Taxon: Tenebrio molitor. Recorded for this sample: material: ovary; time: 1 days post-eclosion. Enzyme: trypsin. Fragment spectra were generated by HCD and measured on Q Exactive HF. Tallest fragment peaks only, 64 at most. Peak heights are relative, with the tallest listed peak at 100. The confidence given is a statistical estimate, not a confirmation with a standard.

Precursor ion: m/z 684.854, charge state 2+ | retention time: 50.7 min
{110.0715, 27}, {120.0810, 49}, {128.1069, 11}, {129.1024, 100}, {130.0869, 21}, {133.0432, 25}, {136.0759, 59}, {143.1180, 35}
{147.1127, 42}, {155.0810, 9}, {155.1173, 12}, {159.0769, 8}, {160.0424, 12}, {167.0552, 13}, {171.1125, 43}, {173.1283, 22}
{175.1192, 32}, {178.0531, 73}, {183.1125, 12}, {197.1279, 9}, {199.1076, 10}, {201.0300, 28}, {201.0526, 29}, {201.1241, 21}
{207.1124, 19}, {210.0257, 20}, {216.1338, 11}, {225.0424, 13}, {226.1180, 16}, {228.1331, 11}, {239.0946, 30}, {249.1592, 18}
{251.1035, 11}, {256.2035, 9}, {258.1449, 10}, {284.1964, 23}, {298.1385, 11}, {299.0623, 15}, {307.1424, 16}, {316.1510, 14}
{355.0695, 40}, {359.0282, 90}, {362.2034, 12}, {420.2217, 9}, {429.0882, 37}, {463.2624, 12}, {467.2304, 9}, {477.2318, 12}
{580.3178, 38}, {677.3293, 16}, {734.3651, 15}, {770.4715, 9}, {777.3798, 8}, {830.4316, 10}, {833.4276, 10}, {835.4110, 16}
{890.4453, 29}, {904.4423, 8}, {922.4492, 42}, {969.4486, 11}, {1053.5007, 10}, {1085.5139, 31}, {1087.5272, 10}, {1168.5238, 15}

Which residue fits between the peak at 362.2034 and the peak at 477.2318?
Spacing 115.0284 -> aspartate (D), residue mass 115.0269.

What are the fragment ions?
y1-H2O (129.1024), y1-NH3 (130.0869), immonium Y (136.0759), a2 (143.1180), y1 (147.1127), b2 (171.1125), a3 (256.2035), y2-NH3 (258.1449), b3 (284.1964), y3 (362.2034), y4 (477.2318), y7 (734.3651), y8 (835.4110), y9-H2O (904.4423), y9 (922.4492), y10 (1085.5139)

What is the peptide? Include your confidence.
VAIYSTGSIDSQK (confidence 0.99)
Apparently also in the isolation window: VTDYGGVQEIC[Carbamidomethyl]K [z=2] - b2 (201.1241), y2 (307.1424), b3 (316.1510), y5 (677.3293), y8 (890.4453), y9 (1053.5007), y10 (1168.5238)